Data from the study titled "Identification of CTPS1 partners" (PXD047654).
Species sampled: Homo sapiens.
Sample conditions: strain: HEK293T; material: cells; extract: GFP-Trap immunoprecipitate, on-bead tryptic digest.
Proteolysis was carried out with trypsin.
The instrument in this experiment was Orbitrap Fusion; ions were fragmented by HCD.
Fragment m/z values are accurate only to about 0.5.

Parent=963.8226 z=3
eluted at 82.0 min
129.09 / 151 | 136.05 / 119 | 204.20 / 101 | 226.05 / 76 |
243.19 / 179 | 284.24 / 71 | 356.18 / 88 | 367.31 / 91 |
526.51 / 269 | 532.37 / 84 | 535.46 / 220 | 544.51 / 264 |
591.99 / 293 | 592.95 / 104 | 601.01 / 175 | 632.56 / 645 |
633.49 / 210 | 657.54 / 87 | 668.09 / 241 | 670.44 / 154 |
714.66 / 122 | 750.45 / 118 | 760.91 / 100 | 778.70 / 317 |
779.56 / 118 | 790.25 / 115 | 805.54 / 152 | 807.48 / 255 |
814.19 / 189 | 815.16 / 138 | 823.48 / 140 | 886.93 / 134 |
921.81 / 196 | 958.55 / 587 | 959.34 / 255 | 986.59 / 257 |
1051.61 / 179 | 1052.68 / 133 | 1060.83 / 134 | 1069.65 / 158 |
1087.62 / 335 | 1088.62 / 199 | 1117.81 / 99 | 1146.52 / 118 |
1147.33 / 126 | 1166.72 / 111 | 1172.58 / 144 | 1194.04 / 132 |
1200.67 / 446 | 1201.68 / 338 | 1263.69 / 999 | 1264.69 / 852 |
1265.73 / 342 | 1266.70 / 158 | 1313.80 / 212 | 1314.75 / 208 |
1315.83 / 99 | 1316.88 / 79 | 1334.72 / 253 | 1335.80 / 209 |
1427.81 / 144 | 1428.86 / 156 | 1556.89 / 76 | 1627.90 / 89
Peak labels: [(1263.69, "y10"), (1264.69, "y10 M+1"), (632.56, "y10++"), (1200.67, "b9"), (1201.68, "b9 M+1"), (1087.62, "b8"), (778.70, "b12++"), (526.51, "y8++ or y13+++"), (544.51, "b8++"), (986.59, "b7"), (807.48, "y6"), (1334.72, "y11"), (668.09, "y11++"), (1313.80, "b10"), (1335.80, "y11 M+1"), (1314.75, "b10 M+1"), (1088.62, "b8 M+1"), (814.19, "b13++"), (1051.61, "y8"), (601.01, "b9++"), (1069.65, "b8-H2O"), (1428.86, "b11 M+1"), (670.44, "y5"), (129.09, "y1-H2O"), (1427.81, "b11"), (823.48, "b6"), (1052.68, "y8 M+1"), (714.66, "b11++"), (136.05, "Imm-Y"), (1166.72, "y9"), (204.20, "y2"), (367.31, "y3"), (657.54, "b10++"), (532.37, "b4")]
Putative peptide: EFVRQYYTLLNQAPDMLHRFYGK (0.99)
Mods: none
Theoretical neutral mass: 2888.4432 Da
Share of listed intensity explained: 64%
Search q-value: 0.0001
Neutral mass: 2888.446 Da